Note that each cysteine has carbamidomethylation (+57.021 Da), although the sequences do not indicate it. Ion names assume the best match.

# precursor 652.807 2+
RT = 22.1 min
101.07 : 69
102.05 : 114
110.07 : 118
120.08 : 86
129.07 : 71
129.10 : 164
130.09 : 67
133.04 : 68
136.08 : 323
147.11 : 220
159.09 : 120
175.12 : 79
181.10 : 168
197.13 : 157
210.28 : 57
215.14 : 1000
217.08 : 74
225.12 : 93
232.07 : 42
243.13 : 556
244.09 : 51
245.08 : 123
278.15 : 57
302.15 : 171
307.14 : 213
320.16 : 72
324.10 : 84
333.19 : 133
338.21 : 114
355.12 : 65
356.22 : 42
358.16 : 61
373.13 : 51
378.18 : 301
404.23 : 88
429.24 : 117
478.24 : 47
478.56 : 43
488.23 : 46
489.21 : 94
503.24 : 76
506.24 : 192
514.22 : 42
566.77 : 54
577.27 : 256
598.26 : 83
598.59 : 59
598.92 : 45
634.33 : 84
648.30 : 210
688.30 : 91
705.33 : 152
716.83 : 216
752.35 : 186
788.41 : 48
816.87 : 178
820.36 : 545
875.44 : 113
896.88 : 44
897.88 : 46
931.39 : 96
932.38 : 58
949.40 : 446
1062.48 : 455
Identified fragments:
m/z 215.14: a2
m/z 243.13: b2
m/z 820.36: y7
m/z 1062.48: y9
m/z 949.40: y8
m/z 378.18: y3
m/z 577.27: y5
m/z 147.11: y1
m/z 307.14: y2
m/z 506.24: y4
m/z 129.10: y1-18
m/z 705.33: y6
m/z 245.08: ED internal
m/z 338.21: b3-18
m/z 102.05: a1
m/z 931.39: y8-18
m/z 489.21: y4-17
m/z 225.12: b2-18
m/z 688.30: y6-17
m/z 217.08: ED-28 internal
m/z 101.07: imm. Q
m/z 133.04: imm. C(cam)
m/z 130.09: y1-17
m/z 355.12: EDQ-18 internal
m/z 358.16: LED internal
m/z 932.38: y8-17
m/z 373.13: EDQ internal
m/z 244.09: DQ internal
m/z 488.23: y4-18
m/z 232.07: AC internal
m/z 356.22: b3
Best match: EILEDQAQACK, 99%
Intensity explained: 63%
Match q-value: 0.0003
From protein: 14-3-3-like protein 2 (LOC116286467, A0A6P8H7Y1)
Neutral mass: 1303.599 Da
Order not shown by the fragments: E1-I2

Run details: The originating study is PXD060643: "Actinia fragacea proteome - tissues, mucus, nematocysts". Organism: Actinia fragacea. Sample details: extract: SDT buffer protein extract, trypsin digest. Proteolysis was carried out with trypsin. The peptide ions were fragmented by HCD; the mass spectrometer was Q Exactive HF.